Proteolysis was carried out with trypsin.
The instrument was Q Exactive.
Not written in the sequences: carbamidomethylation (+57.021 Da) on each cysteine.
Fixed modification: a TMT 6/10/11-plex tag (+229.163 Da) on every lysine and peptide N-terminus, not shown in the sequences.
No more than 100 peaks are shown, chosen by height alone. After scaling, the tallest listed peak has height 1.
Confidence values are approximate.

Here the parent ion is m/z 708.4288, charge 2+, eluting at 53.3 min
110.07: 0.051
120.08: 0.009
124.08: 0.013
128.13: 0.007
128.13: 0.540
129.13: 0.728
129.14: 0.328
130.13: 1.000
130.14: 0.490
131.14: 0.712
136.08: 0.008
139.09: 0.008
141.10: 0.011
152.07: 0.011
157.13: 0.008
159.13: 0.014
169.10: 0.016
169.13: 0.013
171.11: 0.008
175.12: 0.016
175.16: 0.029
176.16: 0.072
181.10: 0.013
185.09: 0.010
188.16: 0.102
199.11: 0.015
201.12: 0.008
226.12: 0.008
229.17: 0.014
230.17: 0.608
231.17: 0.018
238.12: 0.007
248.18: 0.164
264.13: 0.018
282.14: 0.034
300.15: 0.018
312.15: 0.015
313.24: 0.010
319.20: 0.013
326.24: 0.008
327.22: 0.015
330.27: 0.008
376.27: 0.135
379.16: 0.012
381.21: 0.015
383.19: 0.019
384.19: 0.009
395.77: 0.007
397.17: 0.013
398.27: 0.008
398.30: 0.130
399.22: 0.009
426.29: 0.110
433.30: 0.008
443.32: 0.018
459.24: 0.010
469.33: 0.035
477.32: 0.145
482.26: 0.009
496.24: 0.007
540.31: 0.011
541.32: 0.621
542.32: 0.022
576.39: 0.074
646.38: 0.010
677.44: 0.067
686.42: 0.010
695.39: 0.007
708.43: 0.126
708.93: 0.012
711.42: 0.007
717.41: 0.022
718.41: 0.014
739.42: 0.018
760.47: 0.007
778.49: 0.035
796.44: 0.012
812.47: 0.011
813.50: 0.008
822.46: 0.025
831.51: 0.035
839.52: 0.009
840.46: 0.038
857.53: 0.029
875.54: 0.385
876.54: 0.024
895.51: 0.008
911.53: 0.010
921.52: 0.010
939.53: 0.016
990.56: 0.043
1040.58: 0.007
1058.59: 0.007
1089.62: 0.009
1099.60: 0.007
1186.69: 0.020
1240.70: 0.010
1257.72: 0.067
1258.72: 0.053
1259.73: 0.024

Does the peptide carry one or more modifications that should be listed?
None to report.

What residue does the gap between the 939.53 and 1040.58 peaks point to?
Taking the difference yields 101.05, in agreement with threonine (T), residue mass 101.05.

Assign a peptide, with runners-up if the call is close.
PVDPTTVTK (prob. 0.99)

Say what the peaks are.
128.13 tag reporter, 128.13 tag reporter, 129.13 tag reporter, 129.14 tag reporter, 130.13 tag reporter, 130.14 tag reporter, 131.14 tag reporter, 171.11 int(PT-CO), 181.10 int(PT-H2O), 199.11 int(PT), 201.12 int(TV), 230.17 tag ion, 231.17 tag ion M+1, 282.14 int(PTT-H2O), 300.15 int(PTT), 312.15 int(VDP), 327.22 b1, 376.27 y1, 398.30 a2, 399.22 int(PTTV), 426.29 b2, 477.32 y2, 541.32 b3, 542.32 b3 M+1, 576.39 y3, 677.44 y4, 708.43 precursor^2, 708.93 precursor^2 M+1, 711.42 a5, 739.42 b5, 760.47 y5-H2O, 778.49 y5, 812.47 a6, 822.46 b6-H2O, 840.46 b6, 857.53 y6-H2O, 875.54 y6, 876.54 y6 M+1, 911.53 a7, 921.52 b7-H2O, 939.53 b7, 990.56 y7, 1040.58 b8, 1089.62 y8

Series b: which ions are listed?
b1, b2, b3, b5, b6, b7 and b8.

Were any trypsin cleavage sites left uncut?
Missed cleavages: none.